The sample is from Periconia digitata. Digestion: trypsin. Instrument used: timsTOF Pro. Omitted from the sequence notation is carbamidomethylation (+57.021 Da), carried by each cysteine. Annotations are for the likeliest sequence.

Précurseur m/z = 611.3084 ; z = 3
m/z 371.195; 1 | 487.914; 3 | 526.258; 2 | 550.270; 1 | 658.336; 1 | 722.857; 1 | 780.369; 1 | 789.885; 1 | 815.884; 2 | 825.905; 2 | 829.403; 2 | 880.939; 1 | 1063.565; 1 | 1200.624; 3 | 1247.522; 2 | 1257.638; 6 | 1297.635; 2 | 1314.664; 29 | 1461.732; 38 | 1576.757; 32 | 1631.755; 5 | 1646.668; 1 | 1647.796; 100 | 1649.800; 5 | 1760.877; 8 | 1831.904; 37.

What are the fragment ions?
1063.565 = y8, 1200.624 = y9, 1257.638 = y10, 1314.664 = y11, 1461.732 = y12, 1576.757 = y13, 526.258 = y13^3, 1647.796 = y14, 1760.877 = y15, 880.939 = y15^2, 829.403 = b15^2, 1297.635 = y11-NH3, 722.857 = y12-NH3^2, 780.369 = y13-NH3^2, 815.884 = y14-NH3^2, 1831.904 = parent

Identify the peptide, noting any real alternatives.
ALADFGGHYMRPDLIR 99%